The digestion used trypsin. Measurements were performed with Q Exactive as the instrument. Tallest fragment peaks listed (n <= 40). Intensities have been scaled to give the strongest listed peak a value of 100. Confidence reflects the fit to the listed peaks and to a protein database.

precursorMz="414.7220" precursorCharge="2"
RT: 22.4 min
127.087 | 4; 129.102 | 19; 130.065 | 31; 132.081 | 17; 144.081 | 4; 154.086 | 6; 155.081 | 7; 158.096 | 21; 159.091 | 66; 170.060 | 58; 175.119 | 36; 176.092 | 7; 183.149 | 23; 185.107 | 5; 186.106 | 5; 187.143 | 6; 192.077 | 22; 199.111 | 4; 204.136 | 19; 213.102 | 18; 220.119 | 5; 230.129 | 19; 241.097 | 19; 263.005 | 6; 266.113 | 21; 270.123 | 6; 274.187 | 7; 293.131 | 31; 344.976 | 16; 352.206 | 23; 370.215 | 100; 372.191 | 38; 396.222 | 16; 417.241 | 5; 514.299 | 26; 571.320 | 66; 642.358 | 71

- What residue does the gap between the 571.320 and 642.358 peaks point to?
  A residue mass of 71.037, that of alanine (A), matches the observed gap of 71.038.

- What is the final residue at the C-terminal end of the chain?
  Arginine, written R.

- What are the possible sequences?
  WAGPIER
Confidence in the match: 99%

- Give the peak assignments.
  175.119 [y1]; 514.299 [y4]; 571.320 [y5]; 642.358 [y6]; 230.129 [a2]; 159.091 [imm W]

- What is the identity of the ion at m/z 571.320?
  For m/z 571.320, the assignment is y5: the last 5 residues (GPIER), charge 1+.

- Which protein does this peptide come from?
  Glycosyl hydrolase, putative (AFUA_2G00680, Q4WIT8, Aspergillus fumigatus), residues 349 to 355 (other genes whose proteins hold it: 1).

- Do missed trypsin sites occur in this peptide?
  The peptide contains none.